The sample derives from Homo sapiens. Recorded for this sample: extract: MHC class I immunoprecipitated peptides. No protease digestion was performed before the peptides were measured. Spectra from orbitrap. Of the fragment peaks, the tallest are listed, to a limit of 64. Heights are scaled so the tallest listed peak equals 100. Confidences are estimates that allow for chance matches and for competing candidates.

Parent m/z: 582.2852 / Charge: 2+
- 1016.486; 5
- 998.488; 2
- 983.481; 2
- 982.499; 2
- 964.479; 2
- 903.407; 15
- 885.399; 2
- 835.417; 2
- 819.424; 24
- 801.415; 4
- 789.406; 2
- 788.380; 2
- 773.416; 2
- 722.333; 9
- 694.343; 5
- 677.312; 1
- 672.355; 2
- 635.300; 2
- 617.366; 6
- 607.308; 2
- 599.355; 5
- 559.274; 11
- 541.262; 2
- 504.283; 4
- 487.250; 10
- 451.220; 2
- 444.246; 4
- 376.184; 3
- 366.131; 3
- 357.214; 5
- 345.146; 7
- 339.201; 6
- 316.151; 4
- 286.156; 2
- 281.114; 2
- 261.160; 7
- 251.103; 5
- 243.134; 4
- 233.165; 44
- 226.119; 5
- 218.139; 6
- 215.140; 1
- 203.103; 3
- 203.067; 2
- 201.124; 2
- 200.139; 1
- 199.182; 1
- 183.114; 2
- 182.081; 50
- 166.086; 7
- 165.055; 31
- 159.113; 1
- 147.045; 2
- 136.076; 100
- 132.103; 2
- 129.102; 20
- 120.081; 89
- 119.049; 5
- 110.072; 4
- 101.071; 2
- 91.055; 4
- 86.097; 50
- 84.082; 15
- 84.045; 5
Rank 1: FLDKLSDYY, 0.99
Modified residues: none; Chemical formula: C56H78N10O17; Calculated mass: 1162.5546 Da; Precursor mass error: +1.0 ppm; Matched intensity: 74%; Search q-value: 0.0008; Source protein: Oxysterol-binding protein-related protein 8 (OSBPL8, Q9BZF1); Residues: 435-443; Neutral mass: 1162.556 Da
Annotation: imm(Y) (136.076); imm(F) (120.081); imm(L/I) (86.097); y1 (182.081); a2 (233.165); b7 (819.424); imm(K-NH3) (84.082); y7 (903.407); b4-NH3 (487.250); y2 (345.146); b2 (261.160); b5 (617.366); internal-LDK (357.214); y8 (1016.486); b5-H2O (599.355); internal-LSD (316.151); b7-H2O (801.415); b4 (504.283); internal-DKLS (444.246); internal-SDY (366.131); b3 (376.184); internal-SD (203.067); y7-H2O (885.399); y8-H2O (998.488); b8-H2O (964.479); y6 (788.380); internal-LS-H2O (183.114); b8 (982.499); internal-LS (201.124)